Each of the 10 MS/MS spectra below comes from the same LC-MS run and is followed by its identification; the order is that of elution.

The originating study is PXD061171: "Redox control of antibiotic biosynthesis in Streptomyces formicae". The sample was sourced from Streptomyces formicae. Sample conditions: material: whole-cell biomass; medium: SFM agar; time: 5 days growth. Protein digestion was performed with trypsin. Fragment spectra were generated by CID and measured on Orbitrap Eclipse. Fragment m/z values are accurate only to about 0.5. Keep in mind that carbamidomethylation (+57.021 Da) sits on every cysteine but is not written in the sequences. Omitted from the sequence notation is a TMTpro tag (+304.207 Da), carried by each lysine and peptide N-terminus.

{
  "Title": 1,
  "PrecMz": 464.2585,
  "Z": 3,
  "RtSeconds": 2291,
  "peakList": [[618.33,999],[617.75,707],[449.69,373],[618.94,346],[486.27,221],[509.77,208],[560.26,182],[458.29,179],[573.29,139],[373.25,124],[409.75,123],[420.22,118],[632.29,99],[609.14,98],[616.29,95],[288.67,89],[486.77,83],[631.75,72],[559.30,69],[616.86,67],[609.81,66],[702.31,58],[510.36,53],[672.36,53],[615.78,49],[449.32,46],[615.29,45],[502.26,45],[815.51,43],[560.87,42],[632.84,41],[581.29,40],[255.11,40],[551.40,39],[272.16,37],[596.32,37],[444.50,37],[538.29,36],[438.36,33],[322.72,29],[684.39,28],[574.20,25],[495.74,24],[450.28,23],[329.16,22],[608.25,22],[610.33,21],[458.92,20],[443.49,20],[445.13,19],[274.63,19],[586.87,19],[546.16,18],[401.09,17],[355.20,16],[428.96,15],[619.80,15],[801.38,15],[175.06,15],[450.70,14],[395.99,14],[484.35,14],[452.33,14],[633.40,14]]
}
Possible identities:
1. DRIEAETPR - 0.99
Peak annotations:
- y2-NH3, 255.11
- y2, 272.16
- b2++, 288.67
- y3, 373.25
- b4++, 409.75
- b1, 420.22
- prec-H2O+++, 458.29
- y8++, 486.27
- y4, 502.26
- b6++, 509.77
- b2-NH3, 559.30
- b7++, 560.26
- y5, 573.29
- y5 iso1, 574.20
- b8++, 609.14
- b3-NH3, 672.36
- y6, 702.31
- y7, 815.51

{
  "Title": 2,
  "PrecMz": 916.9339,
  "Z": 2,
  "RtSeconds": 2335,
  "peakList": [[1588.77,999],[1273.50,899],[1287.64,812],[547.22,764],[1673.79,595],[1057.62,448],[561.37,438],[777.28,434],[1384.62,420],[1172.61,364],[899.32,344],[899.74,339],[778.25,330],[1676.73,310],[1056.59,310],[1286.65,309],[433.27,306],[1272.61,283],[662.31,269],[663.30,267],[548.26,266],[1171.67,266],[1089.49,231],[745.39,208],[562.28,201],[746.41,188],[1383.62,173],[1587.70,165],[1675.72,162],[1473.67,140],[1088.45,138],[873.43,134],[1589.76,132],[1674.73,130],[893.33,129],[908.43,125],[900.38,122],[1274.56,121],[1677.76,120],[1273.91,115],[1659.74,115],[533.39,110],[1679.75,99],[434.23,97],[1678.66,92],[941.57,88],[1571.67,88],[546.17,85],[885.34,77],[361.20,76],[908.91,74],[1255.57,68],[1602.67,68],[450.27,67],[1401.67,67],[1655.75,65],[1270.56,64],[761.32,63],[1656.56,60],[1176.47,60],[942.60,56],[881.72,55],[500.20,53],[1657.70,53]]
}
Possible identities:
1. QQPSPVDDDGEDAR - 0.99
Peak annotations:
- y3, 361.20
- b1, 433.27
- b1 iso1, 434.23
- a2, 533.39
- y5, 547.22
- y5 iso1, 548.26
- b2, 561.37
- b2 iso1, 562.28
- y6, 662.31
- b4, 745.39
- y7, 777.28
- prec-NH3++, 908.91
- b6, 941.57
- b6 iso1, 942.60
- b7, 1056.59
- y10, 1088.45
- b8, 1171.67
- y12-NH3, 1255.57
- y12, 1272.61
- b9, 1286.65
- y13-NH3, 1383.62
- b12, 1587.70

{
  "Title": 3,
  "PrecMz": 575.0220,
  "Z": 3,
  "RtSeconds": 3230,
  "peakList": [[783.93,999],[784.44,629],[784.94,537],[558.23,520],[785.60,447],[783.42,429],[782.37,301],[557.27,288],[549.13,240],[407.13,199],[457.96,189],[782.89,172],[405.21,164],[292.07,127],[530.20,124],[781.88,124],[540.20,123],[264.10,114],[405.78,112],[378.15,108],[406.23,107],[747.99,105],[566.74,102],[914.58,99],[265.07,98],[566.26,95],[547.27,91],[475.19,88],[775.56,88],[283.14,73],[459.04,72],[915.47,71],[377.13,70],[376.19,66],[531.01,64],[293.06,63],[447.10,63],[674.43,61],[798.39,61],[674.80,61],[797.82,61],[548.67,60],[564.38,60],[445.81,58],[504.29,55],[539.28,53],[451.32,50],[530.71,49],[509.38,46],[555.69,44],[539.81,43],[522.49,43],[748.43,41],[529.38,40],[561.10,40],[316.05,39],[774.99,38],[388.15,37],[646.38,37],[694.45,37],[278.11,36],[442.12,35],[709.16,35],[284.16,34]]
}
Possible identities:
1. AYGGRPPVGIK - 0.90
Peak annotations:
- b1, 376.19
- b5++, 405.21
- y1, 451.32
- y6++, 457.96
- b2, 539.28
- y10++, 674.43
- y6, 914.58
- y6 iso1, 915.47

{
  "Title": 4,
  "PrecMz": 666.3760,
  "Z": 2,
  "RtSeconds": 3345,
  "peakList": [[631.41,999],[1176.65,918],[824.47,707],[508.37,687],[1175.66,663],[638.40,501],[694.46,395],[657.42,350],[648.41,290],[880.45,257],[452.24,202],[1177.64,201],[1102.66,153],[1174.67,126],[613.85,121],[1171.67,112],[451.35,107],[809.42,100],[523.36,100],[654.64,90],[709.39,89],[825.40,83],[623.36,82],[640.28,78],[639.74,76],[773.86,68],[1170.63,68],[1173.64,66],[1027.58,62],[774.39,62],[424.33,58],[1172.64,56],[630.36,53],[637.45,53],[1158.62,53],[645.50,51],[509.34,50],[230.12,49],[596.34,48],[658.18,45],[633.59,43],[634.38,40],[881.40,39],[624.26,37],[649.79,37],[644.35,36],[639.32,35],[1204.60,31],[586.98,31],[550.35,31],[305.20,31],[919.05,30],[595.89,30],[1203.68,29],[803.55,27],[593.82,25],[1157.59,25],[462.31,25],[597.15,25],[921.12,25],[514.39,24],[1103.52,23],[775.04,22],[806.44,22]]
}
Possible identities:
1. FADADGK - 0.99
Peak annotations:
- a1, 424.33
- y1, 451.35
- b1, 452.24
- y2, 508.37
- y2 iso1, 509.34
- b2, 523.36
- y3, 623.36
- y3 iso1, 624.26
- b3, 638.40
- b3 iso1, 639.32
- prec-H2O++, 657.42
- y4, 694.46
- b4, 709.39
- b5-H2O, 806.44
- y5, 809.42
- b5, 824.47
- b5 iso1, 825.40
- y6, 880.45

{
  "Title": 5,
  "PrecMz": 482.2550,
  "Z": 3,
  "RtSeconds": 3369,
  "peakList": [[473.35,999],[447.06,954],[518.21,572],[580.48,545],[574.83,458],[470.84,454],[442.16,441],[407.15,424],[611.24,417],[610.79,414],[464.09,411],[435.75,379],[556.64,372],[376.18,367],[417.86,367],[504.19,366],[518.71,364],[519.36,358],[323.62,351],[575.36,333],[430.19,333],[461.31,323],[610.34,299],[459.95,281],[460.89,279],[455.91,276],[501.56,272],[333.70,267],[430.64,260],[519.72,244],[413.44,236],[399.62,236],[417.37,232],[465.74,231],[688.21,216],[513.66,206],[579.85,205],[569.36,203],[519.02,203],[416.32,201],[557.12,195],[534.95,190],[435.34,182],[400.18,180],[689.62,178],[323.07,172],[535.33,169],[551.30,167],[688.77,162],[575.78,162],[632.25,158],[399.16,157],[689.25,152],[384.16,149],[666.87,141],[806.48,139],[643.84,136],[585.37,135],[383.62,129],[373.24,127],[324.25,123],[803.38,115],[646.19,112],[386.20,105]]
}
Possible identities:
1. YTPFQQGSGR - 0.90
Peak annotations:
- y4, 376.18
- y5, 504.19
- b6++, 535.33
- b2-H2O, 551.30
- b2, 569.36
- y6, 632.25

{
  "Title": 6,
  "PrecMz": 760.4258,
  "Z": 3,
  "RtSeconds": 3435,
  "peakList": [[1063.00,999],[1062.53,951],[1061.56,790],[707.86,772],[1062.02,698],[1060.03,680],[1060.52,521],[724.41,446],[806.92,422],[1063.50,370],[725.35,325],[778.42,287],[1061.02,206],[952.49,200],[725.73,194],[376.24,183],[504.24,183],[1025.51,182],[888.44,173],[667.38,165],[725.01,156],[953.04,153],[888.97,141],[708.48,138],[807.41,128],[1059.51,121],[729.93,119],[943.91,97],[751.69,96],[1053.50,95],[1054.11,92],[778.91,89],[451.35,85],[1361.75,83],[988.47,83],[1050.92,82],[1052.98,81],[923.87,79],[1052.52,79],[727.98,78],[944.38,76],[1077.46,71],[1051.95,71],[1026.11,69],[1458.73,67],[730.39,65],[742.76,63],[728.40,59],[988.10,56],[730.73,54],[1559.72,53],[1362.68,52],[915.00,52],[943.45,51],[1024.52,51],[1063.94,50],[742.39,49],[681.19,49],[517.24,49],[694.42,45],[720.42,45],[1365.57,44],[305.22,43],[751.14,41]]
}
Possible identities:
1. AQYGPPPGSAAEELRK - 0.99
Peak annotations:
- b1, 376.24
- y1, 451.35
- b2, 504.24
- b3, 667.38
- y3, 720.42
- b4, 724.41
- y11++, 729.93
- y12++, 778.42
- y13++, 806.92
- y14++, 888.44
- b15++, 915.00
- y15++, 952.49
- y10, 1361.75
- y10 iso1, 1362.68
- y11, 1458.73
- b13, 1559.72

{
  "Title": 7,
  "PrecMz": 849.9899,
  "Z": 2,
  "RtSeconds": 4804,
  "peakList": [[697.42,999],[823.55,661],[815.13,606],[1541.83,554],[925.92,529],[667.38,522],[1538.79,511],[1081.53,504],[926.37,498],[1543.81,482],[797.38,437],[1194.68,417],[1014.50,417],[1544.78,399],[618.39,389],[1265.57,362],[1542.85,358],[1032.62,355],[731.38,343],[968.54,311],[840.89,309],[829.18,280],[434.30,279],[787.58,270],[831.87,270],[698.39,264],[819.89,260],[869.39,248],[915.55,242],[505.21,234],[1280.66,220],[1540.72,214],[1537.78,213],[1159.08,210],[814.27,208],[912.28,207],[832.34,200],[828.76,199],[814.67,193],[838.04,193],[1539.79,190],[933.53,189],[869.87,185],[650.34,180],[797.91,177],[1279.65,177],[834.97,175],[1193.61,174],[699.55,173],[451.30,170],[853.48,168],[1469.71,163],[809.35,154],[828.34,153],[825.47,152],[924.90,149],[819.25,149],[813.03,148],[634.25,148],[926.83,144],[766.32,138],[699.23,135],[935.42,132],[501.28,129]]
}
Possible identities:
1. EALLDSVPLNPAR - 0.99
Peak annotations:
- b1, 434.30
- b2, 505.21
- b3, 618.39
- y6-NH3, 650.34
- y6, 667.38
- b4, 731.38
- y7, 766.32
- prec-H2O++, 840.89
- y8, 853.48
- b6-H2O, 915.55
- b6, 933.53
- y9, 968.54
- b7, 1032.62
- y10, 1081.53
- y11, 1194.68
- y12, 1265.57

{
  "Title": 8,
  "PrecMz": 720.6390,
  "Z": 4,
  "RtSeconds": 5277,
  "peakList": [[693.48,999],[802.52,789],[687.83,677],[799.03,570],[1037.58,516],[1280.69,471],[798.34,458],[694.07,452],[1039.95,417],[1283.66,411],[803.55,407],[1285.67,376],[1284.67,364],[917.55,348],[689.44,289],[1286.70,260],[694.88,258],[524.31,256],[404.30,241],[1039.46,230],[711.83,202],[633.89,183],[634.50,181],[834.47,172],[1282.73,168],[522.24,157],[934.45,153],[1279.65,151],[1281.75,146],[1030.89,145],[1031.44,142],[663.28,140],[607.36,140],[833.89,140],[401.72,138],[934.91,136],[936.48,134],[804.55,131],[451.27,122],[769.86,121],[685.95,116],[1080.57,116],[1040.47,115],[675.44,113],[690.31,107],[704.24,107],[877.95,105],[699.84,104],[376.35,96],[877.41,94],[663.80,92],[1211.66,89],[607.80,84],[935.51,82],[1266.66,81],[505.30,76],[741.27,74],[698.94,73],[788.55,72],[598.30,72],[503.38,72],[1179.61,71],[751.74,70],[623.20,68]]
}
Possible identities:
1. VVWLPLNSAGGGVTSDTGAHPGDLVR - 0.90
Peak annotations:
- a1, 376.35
- b1, 404.30
- b2, 503.38
- y13++, 663.28
- b3, 689.44
- b3 iso1, 690.31
- y22+++, 693.48
- y15++, 741.27
- y16++, 769.86
- y17++, 798.34
- b4, 802.52
- b4 iso1, 803.55
- y18++, 833.89
- y19++, 877.41
- y20++, 934.45
- y22++, 1039.95
- b9-H2O, 1266.66

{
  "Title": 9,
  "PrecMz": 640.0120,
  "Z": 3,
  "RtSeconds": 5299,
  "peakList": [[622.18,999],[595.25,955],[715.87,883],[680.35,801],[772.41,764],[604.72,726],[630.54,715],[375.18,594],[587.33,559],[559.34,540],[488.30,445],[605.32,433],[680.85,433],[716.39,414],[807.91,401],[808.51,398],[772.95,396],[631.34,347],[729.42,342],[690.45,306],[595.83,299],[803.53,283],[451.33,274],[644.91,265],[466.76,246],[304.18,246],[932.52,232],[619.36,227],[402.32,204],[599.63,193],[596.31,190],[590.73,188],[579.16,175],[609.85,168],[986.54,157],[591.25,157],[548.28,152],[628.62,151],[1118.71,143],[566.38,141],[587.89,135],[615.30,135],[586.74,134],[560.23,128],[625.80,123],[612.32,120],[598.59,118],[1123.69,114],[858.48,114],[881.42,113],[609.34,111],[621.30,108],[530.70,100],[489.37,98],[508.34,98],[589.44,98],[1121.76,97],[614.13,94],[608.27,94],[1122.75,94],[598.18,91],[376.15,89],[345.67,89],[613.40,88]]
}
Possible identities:
1. GGEAALEQEVAALAER - 0.99
Peak annotations:
- y2, 304.18
- y3, 375.18
- y3 iso1, 376.15
- y4, 488.30
- y4 iso1, 489.37
- b3, 548.28
- y5, 559.34
- y5 iso1, 560.23
- b9++, 595.25
- y6-H2O, 612.32
- y11++, 615.30
- b4, 619.36
- y6, 630.54
- y6 iso1, 631.34
- b10++, 644.91
- b11++, 680.35
- b5, 690.45
- b12++, 715.87
- y7, 729.42
- b13++, 772.41
- b6, 803.53
- b14++, 807.91
- y8, 858.48
- b7, 932.52
- y9, 986.54

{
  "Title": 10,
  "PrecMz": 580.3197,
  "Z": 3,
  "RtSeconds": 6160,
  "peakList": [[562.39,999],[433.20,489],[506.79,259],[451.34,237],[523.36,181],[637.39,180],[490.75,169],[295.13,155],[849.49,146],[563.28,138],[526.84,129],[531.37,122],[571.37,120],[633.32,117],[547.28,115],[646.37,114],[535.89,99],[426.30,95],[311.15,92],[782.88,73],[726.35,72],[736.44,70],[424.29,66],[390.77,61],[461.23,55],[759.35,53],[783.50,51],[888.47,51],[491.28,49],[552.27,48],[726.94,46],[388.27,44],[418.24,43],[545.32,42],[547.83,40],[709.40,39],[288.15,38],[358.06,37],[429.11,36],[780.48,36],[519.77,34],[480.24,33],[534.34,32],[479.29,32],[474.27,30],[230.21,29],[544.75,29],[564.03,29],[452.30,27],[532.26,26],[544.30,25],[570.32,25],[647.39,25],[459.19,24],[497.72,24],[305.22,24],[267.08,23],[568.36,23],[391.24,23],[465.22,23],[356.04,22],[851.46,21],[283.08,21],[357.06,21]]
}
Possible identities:
1. SAAVFAELDGWLR - 0.90
Peak annotations:
- y2, 288.15
- b6++, 426.30
- y3, 474.27
- b7++, 490.75
- y4, 531.37
- y4 iso1, 532.26
- b3, 534.34
- b8++, 547.28
- b4 or b10++, 633.32
- y5, 646.37
- y5 iso1, 647.39
- y6, 759.35
- b5, 780.48
- b6, 851.46
- y7, 888.47